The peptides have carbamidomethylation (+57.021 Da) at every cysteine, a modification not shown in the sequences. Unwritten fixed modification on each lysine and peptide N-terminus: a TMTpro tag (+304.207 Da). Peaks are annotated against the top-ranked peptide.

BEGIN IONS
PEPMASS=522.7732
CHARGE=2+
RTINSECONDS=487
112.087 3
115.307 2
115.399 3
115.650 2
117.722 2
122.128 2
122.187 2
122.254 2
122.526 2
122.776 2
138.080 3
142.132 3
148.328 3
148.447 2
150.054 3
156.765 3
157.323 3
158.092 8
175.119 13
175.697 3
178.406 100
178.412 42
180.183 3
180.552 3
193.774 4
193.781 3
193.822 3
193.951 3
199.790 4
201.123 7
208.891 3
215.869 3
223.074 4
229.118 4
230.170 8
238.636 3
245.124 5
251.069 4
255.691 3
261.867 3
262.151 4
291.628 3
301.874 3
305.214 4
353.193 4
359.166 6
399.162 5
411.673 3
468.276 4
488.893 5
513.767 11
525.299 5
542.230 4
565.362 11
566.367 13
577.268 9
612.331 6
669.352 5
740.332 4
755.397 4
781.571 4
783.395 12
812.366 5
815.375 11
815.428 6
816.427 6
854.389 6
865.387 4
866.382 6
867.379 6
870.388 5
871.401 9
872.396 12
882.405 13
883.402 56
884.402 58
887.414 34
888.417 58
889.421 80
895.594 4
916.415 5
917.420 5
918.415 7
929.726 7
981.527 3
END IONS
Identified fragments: [(175.119, "y1"), (262.151, "y2"), (577.268, "y6"), (468.276, "b1"), (525.299, "b2"), (612.331, "b3"), (669.352, "b4"), (783.395, "b5"), (158.092, "y1-NH3"), (245.124, "y2-NH3"), (359.166, "y3-NH3"), (755.397, "a5"), (513.767, "parent-H2O 2+"), (112.087, "R-NH3 immonium"), (305.214, "whole tag")]
What it could be:
* YGSGNSR (prob. 90%)
Elemental formula: C37[13C]7H70N12[15N]2O15 | Monoisotopic mass: 1043.5321 Da | Precursor mass error: -0.2 ppm | Intensity explained: 12% | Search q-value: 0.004 | Source protein: Iron-responsive element-binding protein 2 (IREB2, P48200) | Protein's organism: Homo sapiens | Neutral mass: 1043.532 Da | Order taken from the database: none

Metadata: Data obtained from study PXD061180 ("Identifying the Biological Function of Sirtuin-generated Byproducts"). The sample was prepared from Homo sapiens. Sample details: strain: HCT116; material: cell lysate; extract: soluble fraction after 48-58 °C heat gradient; multiplexed treatments: water control, O-acetyl-ADP-ribose, ADP-ribose, nicotinamide, NAD, AMP (1 mM each). Digested with trypsin. The fragmentation method was HCD, and the measurements were made on Orbitrap Fusion Lumos.